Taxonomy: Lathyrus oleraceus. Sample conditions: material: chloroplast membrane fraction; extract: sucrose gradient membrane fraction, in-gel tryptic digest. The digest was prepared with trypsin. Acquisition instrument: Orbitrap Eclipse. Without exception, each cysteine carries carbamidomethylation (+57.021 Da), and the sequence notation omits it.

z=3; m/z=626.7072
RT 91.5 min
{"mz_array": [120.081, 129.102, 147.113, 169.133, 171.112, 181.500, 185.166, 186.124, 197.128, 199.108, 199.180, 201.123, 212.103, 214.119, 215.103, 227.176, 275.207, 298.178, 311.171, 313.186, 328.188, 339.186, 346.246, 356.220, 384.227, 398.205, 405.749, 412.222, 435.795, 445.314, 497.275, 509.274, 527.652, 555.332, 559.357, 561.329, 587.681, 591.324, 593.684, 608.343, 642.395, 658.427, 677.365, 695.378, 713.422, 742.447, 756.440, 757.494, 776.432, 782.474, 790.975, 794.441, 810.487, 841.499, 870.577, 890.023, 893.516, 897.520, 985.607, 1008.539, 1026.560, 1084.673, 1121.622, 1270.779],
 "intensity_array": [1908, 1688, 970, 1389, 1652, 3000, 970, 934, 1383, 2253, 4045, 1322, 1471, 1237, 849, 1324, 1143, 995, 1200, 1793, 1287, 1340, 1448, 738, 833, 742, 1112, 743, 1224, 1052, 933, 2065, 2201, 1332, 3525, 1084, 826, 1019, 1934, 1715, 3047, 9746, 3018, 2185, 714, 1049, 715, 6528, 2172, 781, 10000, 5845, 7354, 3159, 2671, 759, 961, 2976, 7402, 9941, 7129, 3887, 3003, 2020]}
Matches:
#1 VPTPNVSVVDLVVNVAKK (prob. 99%)
Elemental formula: C85H148N22O25
Error: +0.6 ppm
Matched intensity: 73%
Backbone bonds with an ion: 17 of 17
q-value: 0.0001
Stretches of unproven order: none
Ion assignments: 790.975: y15^2 | 1008.539: b10 | 658.427: y6 | 985.607: y9 | 757.494: y7 | 794.441: b8 | 1084.673: y10 | 559.357: y5 | 841.499: y16^2 | 677.365: b7-18 | 1121.622: b11 | 870.577: y8 | 199.108: int(PT) | 527.652: y15^3 | 695.378: b7 | 776.432: b8-18 | 509.274: b5 | 1270.779: y12 | 593.684: y17^3 | 313.186: int(VVN) | 608.343: b6 | 129.102: y1-18 | 171.112: int(VA) | 212.103: int(PN) | 346.246: y3 | 169.133: a2 | 197.128: b2 | 328.188: int(VDL) | 214.119: int(NV) | 435.795: y8^2 | 311.171: int(PNV) | 275.207: y2 | 445.314: y4 | 742.447: y14^2 | 298.178: b3 | 147.113: y1 | 893.516: b9 | 186.124: int(NV-28) | 497.275: int(PNVSV) | 215.103: int(VD) | 384.227: int(VNVA) | 890.023: y17^2 | 412.222: int(TPNV) | 398.205: int(PNVS)